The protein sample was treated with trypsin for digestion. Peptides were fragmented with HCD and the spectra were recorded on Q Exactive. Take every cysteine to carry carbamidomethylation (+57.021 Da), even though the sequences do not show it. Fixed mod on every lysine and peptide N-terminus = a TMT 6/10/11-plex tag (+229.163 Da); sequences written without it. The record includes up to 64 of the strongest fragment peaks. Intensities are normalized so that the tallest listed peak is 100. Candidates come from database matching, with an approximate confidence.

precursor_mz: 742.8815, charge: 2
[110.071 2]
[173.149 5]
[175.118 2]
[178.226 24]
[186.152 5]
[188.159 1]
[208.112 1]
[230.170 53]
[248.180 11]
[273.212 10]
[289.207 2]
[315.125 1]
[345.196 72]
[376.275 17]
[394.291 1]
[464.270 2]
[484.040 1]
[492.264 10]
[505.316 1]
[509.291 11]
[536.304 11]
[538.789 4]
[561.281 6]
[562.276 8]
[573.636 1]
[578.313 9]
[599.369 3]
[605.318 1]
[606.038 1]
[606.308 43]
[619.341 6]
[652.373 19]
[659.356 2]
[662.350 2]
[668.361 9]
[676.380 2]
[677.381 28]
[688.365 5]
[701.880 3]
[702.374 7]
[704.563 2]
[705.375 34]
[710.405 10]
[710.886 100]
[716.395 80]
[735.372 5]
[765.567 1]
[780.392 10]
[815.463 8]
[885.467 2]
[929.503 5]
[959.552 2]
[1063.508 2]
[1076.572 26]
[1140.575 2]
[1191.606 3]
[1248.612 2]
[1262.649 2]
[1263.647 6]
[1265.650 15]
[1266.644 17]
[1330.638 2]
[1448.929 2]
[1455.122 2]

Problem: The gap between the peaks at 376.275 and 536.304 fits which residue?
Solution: Spacing 160.029 -> cysteine (C) with carbamidomethylation, residue mass 160.031.

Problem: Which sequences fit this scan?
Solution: N(deam)FNVPM(ox)CK
P(correct): 85%

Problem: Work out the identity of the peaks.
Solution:
230.170	tag ion
345.196	b1+
376.275	y1+
464.270	a2+
492.264	b2+
536.304	y2+
562.276	y7-NH3++
578.313	a3+
606.308	b3+
619.341	y3-CH4SO+
677.381	a4+
705.375	b4+
710.886	precursor-CH4SO++
716.395	y4-CH4SO+
780.392	y4+
815.463	y5-CH4SO+
885.467	b6-CH4SO+
929.503	y6-CH4SO+
1076.572	y7-CH4SO+
1140.575	y7+

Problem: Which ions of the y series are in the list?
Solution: y1, y2, y4 and y7.

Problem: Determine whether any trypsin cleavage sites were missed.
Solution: The peptide contains none.